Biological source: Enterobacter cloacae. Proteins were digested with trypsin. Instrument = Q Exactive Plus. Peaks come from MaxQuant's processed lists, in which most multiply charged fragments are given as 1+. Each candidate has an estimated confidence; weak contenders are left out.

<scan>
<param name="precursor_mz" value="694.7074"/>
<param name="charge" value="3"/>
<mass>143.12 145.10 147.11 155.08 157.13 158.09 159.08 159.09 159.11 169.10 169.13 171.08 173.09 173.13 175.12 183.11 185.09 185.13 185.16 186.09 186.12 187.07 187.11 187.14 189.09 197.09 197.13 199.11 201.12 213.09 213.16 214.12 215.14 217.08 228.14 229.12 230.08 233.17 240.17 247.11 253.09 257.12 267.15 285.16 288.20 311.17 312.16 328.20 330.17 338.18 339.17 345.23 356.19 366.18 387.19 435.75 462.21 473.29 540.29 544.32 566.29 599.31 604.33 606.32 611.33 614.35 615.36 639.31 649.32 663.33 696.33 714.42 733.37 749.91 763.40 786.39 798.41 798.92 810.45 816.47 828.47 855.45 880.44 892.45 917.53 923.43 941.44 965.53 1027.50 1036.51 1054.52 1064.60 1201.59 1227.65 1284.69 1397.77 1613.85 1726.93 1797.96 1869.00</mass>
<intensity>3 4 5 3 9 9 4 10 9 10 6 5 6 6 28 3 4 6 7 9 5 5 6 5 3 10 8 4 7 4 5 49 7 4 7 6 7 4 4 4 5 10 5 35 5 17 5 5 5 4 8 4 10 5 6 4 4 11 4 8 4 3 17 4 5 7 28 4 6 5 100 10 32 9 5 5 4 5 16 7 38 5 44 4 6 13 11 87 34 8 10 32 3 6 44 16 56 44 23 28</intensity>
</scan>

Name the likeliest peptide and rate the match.
VNAAIDTLGYVHNVAAANLR, almost certain, 99%

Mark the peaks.
157.13 int AI-CO
158.09 y1-NH3
175.12 y1
185.13 int AI
186.09 int NA
186.12 a2
187.14 int TL-CO
189.09 int DT-CO
197.09 b2-NH3
197.13 int TL-H2O
201.12 int ID-CO
214.12 b2
215.14 int TL
217.08 int DT
228.14 int NL
229.12 int ID
257.12 int NAA
267.15 b3-H2O
285.16 b3
288.20 y2
312.16 int IDT-H2O
328.20 a4
330.17 int IDT
338.18 b4-H2O
339.17 b4-NH3
356.19 b4
387.19 int DTLG
473.29 y4
544.32 y5
615.36 y6
714.42 y7
749.91 y14(2+)
798.41 y15-H2O(2+)
798.92 y15-NH3(2+)
828.47 y8
855.45 b9
965.53 y9
1064.60 y10
1227.65 y11
1284.69 y12
1397.77 y13
1613.85 y15
1726.93 y16
1797.96 y17
1869.00 y18

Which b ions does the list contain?
b2, b3, b4 and b9.

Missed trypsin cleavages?
There are none.

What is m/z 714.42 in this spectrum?
m/z 714.42: y7, the last 7 residues (VAAANLR), charge 1+.